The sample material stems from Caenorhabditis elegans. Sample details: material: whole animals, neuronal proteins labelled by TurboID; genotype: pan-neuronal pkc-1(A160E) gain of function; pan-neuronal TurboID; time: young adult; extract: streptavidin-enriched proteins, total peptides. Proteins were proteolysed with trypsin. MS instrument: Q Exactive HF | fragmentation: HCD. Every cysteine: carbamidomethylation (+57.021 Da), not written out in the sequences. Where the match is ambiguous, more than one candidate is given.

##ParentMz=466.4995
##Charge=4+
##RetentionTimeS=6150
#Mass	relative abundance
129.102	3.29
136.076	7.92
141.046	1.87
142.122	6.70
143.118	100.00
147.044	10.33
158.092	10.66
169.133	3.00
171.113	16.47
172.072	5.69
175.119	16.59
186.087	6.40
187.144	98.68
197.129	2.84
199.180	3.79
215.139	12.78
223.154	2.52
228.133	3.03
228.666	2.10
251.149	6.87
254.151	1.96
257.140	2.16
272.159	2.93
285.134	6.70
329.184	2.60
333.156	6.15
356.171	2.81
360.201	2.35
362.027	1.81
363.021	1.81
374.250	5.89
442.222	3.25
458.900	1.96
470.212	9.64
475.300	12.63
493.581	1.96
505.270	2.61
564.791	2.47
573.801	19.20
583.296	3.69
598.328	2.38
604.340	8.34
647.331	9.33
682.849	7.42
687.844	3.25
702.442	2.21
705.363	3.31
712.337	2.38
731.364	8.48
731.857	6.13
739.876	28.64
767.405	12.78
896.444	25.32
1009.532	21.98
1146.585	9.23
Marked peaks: 136.076: imm Y, 143.118: a2, 158.092: y1-NH3, 171.113: b2, 175.119: y1, 186.087: internal NA, 187.144: internal IT-CO, 197.129: internal IT-H2O, 215.139: internal IT, 223.154: internal HL-CO, 228.133: internal IN, 251.149: internal HL, 254.151: b3-H2O, 257.140: internal FH-CO, 272.159: b3, 285.134: internal FH, 329.184: internal TIN, 333.156: internal NAF, 356.171: internal AFH, 374.250: y3, 470.212: internal NAFH, 475.300: y4, 493.581: y12^3, 505.270: y8^2, 564.791: y9-H2O^2, 573.801: y9^2, 604.340: y5, 647.331: y10^2, 682.849: y11^2, 731.364: y12-NH3^2, 739.876: y12^2, 767.405: y6, 896.444: y7, 1009.532: y8, 1146.585: y9
Rank 1: GITINAFHLEYETAKR
Match probability: 99%
Calculated mass: 1861.9686 Da; Intensity explained: 87%; Precursor neutral mass: 1861.969 Da; Residues the ladder does not order: G1-I2, A14-K15